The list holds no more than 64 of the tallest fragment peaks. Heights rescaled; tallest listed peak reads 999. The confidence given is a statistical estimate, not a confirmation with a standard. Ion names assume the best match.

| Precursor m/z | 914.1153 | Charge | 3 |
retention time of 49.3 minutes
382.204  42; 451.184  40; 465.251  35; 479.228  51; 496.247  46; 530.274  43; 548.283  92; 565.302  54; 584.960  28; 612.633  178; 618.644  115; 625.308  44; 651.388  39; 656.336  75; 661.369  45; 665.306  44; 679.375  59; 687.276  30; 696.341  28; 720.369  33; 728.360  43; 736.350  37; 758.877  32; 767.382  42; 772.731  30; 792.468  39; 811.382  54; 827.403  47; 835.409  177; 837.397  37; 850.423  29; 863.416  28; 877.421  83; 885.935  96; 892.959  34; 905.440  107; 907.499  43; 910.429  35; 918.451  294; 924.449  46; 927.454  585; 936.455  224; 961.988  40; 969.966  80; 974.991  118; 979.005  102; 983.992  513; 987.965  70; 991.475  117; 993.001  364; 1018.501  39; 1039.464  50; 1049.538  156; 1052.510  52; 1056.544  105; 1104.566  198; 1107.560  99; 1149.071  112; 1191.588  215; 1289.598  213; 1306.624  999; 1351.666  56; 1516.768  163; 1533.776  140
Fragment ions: b4 (382.204), int. DTFS (451.184), b5-NH3 (479.228), b5 (496.247), int. PLNNW (625.308), b6-NH3 (665.306), int. PLH[Oxidation]TTI (679.375), b7-NH3 (736.350), b14++ (758.877), b15++ (835.409), b8-NH3 (837.397), b16-NH3++ (877.421), b16++ (885.935), b17-H2O++ (927.454), b17++ (936.455), b18-H2O++ (983.992), b9 (991.475), b18++ (993.001), b19++ (1049.538), b10 (1104.566), b21-NH3++ (1149.071), b11 (1191.588), b12-NH3 (1289.598), b12 (1306.624), b14 (1516.768)
Best hit: GPLNNWATHLSDPLH[Oxidation]TTIIDTFSSS [leaning]
Observed mass: 2739.324 Da

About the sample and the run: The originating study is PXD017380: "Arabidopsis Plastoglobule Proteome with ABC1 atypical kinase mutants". The sample was sourced from Arabidopsis thaliana. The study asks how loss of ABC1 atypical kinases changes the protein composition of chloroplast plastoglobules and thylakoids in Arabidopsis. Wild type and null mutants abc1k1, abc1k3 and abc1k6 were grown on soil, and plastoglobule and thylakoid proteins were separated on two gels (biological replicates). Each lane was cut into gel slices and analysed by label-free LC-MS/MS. Recorded for this sample: strain: Col-0; time: 2.5 weeks growth; medium: soil, 16 hour photoperiod. Digestion protease: trypsin. For these measurements the instrument was Q Exactive.